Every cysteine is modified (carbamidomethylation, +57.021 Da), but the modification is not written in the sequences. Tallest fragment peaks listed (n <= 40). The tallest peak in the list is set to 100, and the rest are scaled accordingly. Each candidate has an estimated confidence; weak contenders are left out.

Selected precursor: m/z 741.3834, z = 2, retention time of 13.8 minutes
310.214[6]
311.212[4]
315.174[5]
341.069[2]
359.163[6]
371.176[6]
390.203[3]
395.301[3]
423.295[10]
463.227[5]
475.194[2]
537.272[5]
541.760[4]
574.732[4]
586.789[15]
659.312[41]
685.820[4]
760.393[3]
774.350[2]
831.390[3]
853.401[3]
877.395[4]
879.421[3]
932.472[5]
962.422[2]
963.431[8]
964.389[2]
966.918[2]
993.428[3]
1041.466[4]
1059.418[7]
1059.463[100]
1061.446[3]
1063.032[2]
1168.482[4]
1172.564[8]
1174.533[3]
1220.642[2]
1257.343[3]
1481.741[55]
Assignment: PVLLPSTDPGQDSR - strong, 90%
Calculated monoisotopic mass: 1480.7522 Da | Precursor mass error: +0.1 ppm | Share of listed intensity explained: 56% | Backbone bonds with an ion: 5 of 13 | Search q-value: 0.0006 | From protein: Tektin-like protein 1 (Tektl1, Q9D4K7) | Organism: Mus musculus | Observed mass: 1480.752 Da | Order not fixed by the main ion series: P1-L3, S6-T7, P9-R14
Explained peaks: 310.214 = b3, 359.163 = y3-H2O, 395.301 = a4, 423.295 = b4, 586.789 = y11++, 659.312 = y6, 774.350 = y7, 962.422 = y9, 1041.466 = y10-H2O, 1059.463 = y10, 1172.564 = y11

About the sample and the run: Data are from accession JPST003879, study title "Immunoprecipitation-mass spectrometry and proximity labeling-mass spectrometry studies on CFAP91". Organism of origin: Mus musculus. The study asks which proteins interact with or lie close to the radial spoke 3 protein CFAP91 in mouse testis and sperm. Testis lysates from wild-type mice and from Cfap91 knockout mice rescued with a CFAP91-BioID2-3xFLAG transgene were immunoprecipitated with anti-FLAG. Sperm from the same genotypes were biotin-labelled and streptavidin pull-downs were analysed by LC-MS/MS. Conditions of this sample: method: nanoLC-MS/MS, timsTOF Pro. Proteins were cut into peptides with trypsin.